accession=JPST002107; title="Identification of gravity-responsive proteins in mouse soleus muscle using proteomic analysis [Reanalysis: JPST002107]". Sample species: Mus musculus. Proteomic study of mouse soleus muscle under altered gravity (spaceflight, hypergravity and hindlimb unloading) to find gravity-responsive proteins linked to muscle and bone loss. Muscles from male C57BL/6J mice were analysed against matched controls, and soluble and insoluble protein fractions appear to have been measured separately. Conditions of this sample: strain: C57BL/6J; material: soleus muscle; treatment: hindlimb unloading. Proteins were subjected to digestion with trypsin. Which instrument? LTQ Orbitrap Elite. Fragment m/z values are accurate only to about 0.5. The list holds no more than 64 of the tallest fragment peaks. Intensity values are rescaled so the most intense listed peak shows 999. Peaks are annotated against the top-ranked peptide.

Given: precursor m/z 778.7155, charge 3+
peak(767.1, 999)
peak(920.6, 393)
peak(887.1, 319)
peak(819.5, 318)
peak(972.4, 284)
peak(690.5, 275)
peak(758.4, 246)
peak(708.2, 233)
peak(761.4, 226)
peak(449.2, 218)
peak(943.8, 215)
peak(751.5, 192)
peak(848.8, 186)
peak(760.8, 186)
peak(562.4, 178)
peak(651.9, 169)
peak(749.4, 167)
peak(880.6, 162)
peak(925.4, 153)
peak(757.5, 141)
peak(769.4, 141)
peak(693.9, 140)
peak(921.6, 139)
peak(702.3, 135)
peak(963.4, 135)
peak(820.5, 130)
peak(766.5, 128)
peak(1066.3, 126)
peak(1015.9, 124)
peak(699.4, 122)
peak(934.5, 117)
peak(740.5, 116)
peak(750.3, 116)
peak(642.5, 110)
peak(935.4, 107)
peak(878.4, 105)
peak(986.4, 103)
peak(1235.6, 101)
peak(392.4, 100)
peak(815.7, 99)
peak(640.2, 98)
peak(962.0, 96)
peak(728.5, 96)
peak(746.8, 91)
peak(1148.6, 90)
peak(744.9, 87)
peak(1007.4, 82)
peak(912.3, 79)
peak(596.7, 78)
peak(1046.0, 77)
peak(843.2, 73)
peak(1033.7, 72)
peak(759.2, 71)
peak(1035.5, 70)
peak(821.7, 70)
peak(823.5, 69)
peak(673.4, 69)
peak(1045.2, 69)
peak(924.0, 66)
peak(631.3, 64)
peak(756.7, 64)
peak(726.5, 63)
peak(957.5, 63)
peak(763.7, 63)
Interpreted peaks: 392.4: y4, 449.2: y5, 562.4: y6, 690.5: y7, 819.5: y8, 920.6: y9, 1033.7: y10, 1148.6: y11, 1235.6: y12, 1046.0: y19(2+), 728.5: b6, 986.4: b8, 708.2: b12(2+), 758.4: b13(2+), 887.1: b15(2+), 943.8: b16(2+), 1015.9: b18(2+), 1066.3: b19(2+), 673.4: y7-17, 642.5: b11-18(2+), 749.4: b13-18(2+), 934.5: b16-18(2+), 820.5: y8 iso1, 921.6: y9 iso1
Sequences that fit:
1. ENKN[Deamidated]LQEEISDLTEQLGSTGK (0.55)
2. EN[Deamidated]KNLQEEISDLTEQLGSTGK (0.25)
3. ENKNLQ[Deamidated]EEISDLTEQLGSTGK (0.20)
From protein: Myosin-7 (Myh7, Q91Z83)
Position in protein: 1501-1521
Protein's organism: Mus musculus
Precursor neutral mass: 2333.125 Da